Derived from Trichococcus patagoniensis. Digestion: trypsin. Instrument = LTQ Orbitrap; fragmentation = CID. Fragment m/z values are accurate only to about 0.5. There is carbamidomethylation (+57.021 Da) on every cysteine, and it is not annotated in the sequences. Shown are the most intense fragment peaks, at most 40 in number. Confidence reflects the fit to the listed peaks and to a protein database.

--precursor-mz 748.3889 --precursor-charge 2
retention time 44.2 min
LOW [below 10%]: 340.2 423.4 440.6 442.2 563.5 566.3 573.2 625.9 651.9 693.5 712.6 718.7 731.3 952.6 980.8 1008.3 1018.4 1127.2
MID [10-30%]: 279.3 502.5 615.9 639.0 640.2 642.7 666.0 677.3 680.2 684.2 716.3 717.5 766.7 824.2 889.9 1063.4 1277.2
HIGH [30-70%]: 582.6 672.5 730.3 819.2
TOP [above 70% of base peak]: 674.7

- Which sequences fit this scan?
  1. SRIMALM[Oxidation]PFTLAE 0.99

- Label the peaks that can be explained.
  y6 = 677.3, y7 +M[Oxidation] = 824.2, y9 +AL = 1008.3, b6 = 672.5, b7 +M[Oxidation] = 819.2, b9 +PF = 1063.4, b10^2+ +T = 582.6, b12^2+ +LA = 674.7, b3-NH3 = 340.2

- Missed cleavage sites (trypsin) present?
  Missed cleavage count: 1; located after R2.

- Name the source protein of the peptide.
  Small ribosomal subunit protein bS18 (rpsR, A0A2T5III7), residues 68 to 80.

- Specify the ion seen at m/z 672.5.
  m/z 672.5 is due to b6, that is, the first 6 residues (SRIMAL), charge 1+.